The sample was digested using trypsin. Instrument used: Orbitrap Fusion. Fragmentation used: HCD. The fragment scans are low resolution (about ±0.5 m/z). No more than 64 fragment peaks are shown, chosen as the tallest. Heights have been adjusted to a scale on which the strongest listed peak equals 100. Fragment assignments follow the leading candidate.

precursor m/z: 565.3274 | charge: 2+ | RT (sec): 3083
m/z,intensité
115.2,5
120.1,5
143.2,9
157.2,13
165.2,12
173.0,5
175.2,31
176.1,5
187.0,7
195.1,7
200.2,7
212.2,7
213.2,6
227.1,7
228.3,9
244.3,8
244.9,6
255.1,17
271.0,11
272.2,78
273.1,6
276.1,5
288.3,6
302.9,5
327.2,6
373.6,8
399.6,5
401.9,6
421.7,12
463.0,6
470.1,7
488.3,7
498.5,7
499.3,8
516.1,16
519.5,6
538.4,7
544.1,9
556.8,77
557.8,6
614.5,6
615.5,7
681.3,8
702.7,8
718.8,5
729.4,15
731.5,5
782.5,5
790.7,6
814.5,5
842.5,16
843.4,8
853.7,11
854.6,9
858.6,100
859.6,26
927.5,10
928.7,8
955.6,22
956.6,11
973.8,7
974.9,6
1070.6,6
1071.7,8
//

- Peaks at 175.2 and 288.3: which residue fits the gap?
  For a gap of 113.1, the match is leucine or isoleucine (L/I), with residue mass 113.1.

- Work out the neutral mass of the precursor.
  1128.640 Da, the result of (m/z minus 1.00728) times 2.

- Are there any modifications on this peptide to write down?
  None.

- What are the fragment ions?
  175.2	y1 +R
288.3	y2 +L
614.5	y5 +VNI
858.6	y7 +PF
272.2	b2 +RD
615.5	b5 +PFV
729.4	b6 +N
842.5	b7 +I
421.7	b7^2
955.6	b8 +L
157.2	y1-H2O
255.1	b2-NH3
499.3	b4-NH3
488.3	a4
814.5	a7
927.5	a8
120.1	F immonium
843.4	b7 M+1
859.6	y7 M+1
956.6	b8 M+1

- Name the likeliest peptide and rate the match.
  RDPFVNILR (prob. 99%)

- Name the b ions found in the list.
  b2, b5, b6, b7 and b8.

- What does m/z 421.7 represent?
  m/z 421.7 is identified as b7^2, representing the first 7 residues (RDPFVNI), charge 2+.

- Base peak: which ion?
  The m/z 858.6 peak is y7, meaning the last 7 residues (PFVNILR), charge 1+.

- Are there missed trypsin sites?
  1; cleavage was missed after R1.